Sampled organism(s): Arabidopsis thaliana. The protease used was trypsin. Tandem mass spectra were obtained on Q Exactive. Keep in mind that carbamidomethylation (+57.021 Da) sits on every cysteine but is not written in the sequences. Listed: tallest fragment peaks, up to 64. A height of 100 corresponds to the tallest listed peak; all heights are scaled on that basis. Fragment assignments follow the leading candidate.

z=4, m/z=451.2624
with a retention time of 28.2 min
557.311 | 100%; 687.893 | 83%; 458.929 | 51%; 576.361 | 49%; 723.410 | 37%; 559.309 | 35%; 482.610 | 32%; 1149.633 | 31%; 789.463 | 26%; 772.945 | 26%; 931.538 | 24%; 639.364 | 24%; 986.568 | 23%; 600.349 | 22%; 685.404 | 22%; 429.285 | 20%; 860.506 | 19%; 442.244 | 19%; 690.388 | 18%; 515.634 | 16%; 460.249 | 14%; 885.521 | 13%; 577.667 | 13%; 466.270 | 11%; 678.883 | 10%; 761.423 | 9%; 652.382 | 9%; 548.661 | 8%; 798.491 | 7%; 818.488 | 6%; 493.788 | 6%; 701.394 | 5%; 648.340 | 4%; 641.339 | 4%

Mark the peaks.
460.249: y(4)
557.311: y(5) +P
685.404: y(6) +K
798.491: y(7) +I
885.521: y(8) +S
986.568: y(9) +T
493.788: y(9)++
1149.633: y(10) +Y
639.364: y(11)++ +K
687.893: y(12)++ +P
458.929: y(12)+++
723.410: y(13)++ +A
482.610: y(13)+++
772.945: y(14)++ +V
515.634: y(14)+++
548.661: y(15)+++ +V
577.667: y(16)+++ +S
559.309: b(11)++
442.244: y(4)-H2O
678.883: y(12)-H2O++
690.388: int PKYTSI

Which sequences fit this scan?
ASVVAPKYTSIKPLGDR
Confidence: 0.99

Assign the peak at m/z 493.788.
Identity of m/z 493.788: y(9)++ - the last 9 residues (TSIKPLGDR), charge 2+.

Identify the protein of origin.
20 kDa chaperonin, chloroplastic (CPN20, O65282), residues 52 to 68.

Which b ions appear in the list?
b11.